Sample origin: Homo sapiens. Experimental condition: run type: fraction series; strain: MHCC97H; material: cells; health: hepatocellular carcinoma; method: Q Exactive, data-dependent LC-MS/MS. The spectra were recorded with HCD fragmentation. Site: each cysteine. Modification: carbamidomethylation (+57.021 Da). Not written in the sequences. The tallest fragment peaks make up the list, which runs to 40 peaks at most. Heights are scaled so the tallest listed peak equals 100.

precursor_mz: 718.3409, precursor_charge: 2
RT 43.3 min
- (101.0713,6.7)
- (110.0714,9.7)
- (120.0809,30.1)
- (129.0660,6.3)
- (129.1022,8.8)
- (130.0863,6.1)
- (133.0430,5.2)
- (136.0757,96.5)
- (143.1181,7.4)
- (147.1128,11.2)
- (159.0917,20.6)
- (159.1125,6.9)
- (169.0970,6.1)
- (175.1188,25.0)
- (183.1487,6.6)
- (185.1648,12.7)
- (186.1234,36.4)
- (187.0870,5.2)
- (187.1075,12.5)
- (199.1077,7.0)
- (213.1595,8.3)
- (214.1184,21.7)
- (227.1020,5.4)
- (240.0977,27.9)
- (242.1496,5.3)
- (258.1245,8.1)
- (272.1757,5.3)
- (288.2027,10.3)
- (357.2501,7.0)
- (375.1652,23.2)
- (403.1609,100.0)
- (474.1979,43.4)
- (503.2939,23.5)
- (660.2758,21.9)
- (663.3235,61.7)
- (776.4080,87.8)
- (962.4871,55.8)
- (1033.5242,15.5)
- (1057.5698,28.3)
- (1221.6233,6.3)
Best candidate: (pyro)-QQYAWLCSQLR
Certainty: 0.99
PTMs: cyclisation to pyroglutamate on the N-terminus
Molecular formula: C64H94N18O18S
Monoisotopic mass: 1434.6714 Da
Precursor error: -2.9 ppm
Intensity explained: 71%
Protein match: eEF1A lysine and N-terminal methyltransferase (METTL13, Q8N6R0)
Position in protein: 250-260
Protein's organism: Homo sapiens
Peak assignments: 175.1188 [y1], 288.2027 [y2], 503.2939 [y4], 663.3235 [y5], 776.4080 [y6], 962.4871 [y7], 1033.5242 [y8], 240.0977 [b2], 403.1609 [b3], 474.1979 [b4], 660.2758 [b5], 375.1652 [a3], 242.1496 [int(QL)], 258.1245 [int(AW)], 101.0713 [immonium Q], 133.0430 [immonium C(cam)], 136.0757 [immonium Y], 159.0917 [immonium W]